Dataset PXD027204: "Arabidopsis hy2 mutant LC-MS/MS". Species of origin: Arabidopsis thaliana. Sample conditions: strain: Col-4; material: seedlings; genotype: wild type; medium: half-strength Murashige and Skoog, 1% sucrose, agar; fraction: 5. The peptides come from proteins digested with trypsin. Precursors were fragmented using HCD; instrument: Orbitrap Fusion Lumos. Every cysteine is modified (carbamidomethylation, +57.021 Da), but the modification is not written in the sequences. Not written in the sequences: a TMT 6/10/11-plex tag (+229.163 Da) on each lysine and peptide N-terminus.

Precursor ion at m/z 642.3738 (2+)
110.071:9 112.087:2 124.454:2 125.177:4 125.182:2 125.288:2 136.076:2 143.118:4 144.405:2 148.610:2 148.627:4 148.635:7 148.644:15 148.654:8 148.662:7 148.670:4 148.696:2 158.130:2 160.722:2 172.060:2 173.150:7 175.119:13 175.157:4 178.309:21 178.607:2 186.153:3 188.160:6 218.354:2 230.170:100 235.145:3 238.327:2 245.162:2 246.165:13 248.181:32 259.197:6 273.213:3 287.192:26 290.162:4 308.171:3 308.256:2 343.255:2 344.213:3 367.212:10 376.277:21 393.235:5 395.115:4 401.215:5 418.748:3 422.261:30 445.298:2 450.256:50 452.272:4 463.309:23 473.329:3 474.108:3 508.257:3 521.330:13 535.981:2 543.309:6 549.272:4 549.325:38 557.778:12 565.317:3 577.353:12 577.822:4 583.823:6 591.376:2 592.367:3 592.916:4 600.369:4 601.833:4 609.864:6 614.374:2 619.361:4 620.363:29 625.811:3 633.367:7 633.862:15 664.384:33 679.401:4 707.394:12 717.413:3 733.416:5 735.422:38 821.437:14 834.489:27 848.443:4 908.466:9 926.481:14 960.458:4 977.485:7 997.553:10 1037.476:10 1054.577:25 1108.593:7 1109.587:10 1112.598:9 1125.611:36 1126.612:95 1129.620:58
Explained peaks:
136.076,immonium Y
230.170,whole tag
259.197,a1
287.192,b1
376.277,y1
422.261,a2
445.298,y2-H2O
450.256,b2
463.309,y2
521.330,a3
549.325,b3
577.353,y3
592.367,a4
620.363,b4
633.367,parent-H2O(2+)
633.862,parent-NH3(2+)
664.384,y4
679.401,a5
707.394,b5
717.413,y5-H2O
735.422,y5
821.437,b6
834.489,y6
908.466,b7
997.553,y7
Ranking:
#1 GYVASNSK: firm, 99%
Modified residues: only the fixed ones | Monoisotopic mass: 1282.7287 Da | Neutral mass: 1282.733 Da